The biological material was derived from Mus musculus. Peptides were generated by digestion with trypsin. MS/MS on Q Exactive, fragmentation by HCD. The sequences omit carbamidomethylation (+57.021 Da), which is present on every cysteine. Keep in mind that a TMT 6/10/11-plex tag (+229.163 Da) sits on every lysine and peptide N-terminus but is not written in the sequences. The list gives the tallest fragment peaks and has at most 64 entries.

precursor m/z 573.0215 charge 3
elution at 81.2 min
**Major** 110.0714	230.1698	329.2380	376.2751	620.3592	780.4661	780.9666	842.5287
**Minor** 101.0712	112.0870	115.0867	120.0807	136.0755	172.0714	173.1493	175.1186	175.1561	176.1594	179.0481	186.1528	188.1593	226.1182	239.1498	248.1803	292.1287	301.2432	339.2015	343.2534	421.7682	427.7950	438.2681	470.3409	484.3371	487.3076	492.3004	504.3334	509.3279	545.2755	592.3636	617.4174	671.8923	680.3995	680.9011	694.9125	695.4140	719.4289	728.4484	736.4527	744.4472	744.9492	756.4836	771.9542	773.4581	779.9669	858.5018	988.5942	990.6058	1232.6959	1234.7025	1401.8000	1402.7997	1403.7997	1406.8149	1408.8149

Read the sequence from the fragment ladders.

Precursor m/z 573.0215 at 3+ works out to 1716.043 Da neutral mass.

The y series goes from the C-terminus, and its starting value is water plus a proton (19.018):
y1 376.2751: +357.2573 = K(+229.16)
y2 504.3334: +128.0583 = Q
y3 617.4174: +113.0840 = L/I
y5 842.5287: +225.1113 = a gap that may be P + Q (this step gives no order)
Final y -> MH+: 874.52 = residues not identified by this step

b ions read from the N-terminal end; the starting point is a proton (1.007):
b1 329.2380: +328.2307 = V with the terminal +229.16
b2 492.3004: +163.0624 = Y
b3 620.3592: +128.0588 = Q
b4 719.4289: +99.0697 = V

From b 719.4289, y 842.5287 and the neutral mass: 156.10 = R

What the steps support is VYQVR[225.1113 Da]LQK; they leave the rest open. L is written for L/I.

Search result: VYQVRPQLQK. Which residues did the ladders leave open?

- PQ: calculated 225.111, observed 225.1113
Peptide mass: 1716.045 Da (calculated).

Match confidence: 99%
Annotation: y1 (376.2751), y2 (504.3334), y3 (617.4174), y5 (842.5287), y5 2+ (421.7682), y9 2+ (694.9125), b1 (329.2380), b2 (492.3004), b3 (620.3592), b4 (719.4289), b5 2+ (438.2681), y2-NH3 (487.3076), y4-NH3 (728.4484), b5-NH3 (858.5018), a1 (301.2432), a3 (592.3636), internal PQL (339.2015), immonium Q (101.0712), immonium R-NH3 (112.0870), immonium Y (136.0755), intact tag (230.1698), y9 2+ isotope (695.4140)